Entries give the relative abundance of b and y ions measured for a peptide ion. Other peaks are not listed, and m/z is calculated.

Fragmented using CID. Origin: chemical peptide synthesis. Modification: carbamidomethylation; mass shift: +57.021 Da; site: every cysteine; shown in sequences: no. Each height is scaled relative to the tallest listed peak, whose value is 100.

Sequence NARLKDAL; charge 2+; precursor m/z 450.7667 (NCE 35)
132.102 (4) y1
186.087 (8) b2
203.139 (24) y2
292.187 (7) b5^2
318.166 (8) y3
342.188 (30) b3
349.701 (53) b6^2
358.227 (7) y6^2
385.219 (100) b7^2
446.261 (3) y4
455.272 (8) b4
559.345 (11) y5
583.367 (76) b5
698.394 (58) b6
715.446 (11) y6
769.432 (8) b7
786.483 (3) y7

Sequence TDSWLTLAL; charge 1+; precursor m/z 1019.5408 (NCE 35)
417.271 (3) y4
530.355 (4) y5
603.277 (15) b5
704.325 (16) b6
716.434 (7) y6
817.409 (78) b7
888.446 (100) b8

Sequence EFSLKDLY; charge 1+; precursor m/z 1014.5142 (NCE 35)
364.150 (3) b3
477.234 (5) b4
538.287 (13) y4
605.329 (7) b5
651.371 (9) y5
720.356 (25) b6
738.403 (11) y6
833.440 (100) b7
885.472 (7) y7

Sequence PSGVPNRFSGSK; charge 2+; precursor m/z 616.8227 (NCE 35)
185.092 (1) b2
234.145 (2) y2
242.114 (11) b3
291.166 (2) y3
341.182 (20) b4
378.198 (2) y4
438.235 (2) b5
446.735 (7) y8^2
471.743 (1) b9^2
496.270 (1) y9^2
500.254 (4) b10^2
525.267 (15) y5
543.770 (5) b11^2
552.278 (2) b6
568.296 (16) y11^2
681.368 (1) y6
708.379 (2) b7
795.411 (2) y7
855.447 (2) b8
892.464 (100) y8
942.479 (2) b9
991.532 (1) y9
999.501 (5) b10
1048.553 (5) y10
1086.533 (6) b11
1135.585 (4) y11